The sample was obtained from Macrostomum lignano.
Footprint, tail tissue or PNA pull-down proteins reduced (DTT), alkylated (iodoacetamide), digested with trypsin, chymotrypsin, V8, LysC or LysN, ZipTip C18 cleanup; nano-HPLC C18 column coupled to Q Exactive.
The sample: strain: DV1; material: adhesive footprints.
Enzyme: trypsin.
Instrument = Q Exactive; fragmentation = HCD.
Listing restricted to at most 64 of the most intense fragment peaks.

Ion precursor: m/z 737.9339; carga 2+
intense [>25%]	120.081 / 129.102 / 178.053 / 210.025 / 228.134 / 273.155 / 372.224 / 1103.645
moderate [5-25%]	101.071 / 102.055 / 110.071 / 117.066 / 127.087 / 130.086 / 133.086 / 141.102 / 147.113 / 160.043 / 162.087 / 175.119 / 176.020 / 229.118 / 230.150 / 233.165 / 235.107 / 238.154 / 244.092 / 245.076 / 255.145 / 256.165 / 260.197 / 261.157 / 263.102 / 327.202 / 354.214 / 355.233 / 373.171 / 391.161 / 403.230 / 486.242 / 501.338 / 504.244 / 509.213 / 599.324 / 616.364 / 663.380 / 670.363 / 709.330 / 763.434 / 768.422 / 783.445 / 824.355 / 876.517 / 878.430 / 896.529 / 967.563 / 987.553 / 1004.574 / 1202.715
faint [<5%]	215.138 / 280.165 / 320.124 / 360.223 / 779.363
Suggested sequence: (+57.02)-SKVVQLFDQLLK
Probability correct: 60%
Alternative assignments: SK(+57.02)VVQLFDQLLK (prob. 10%)
These differ only in where the modification sits.
Measured neutral mass: 1473.853 Da
Matched peaks for the first candidate: Imm-Q = 101.071, a1 = 117.066, Imm-F = 120.081, y1-H2O = 129.102, y1-NH3 = 130.086, y1 = 147.113, b2-H2O = 255.145, y2 = 260.197, b2 = 273.155, int(VVQ) = 327.202, b3-H2O = 354.214, int(QLL) = 355.233, b3 = 372.224, int(FDQ) = 391.161, y4 = 501.338, int(QLFD) = 504.244, y5 = 616.364, y6 = 763.434, y7 = 876.517, y8-NH3 = 987.553, y8 = 1004.574, y9 = 1103.645, y10 = 1202.715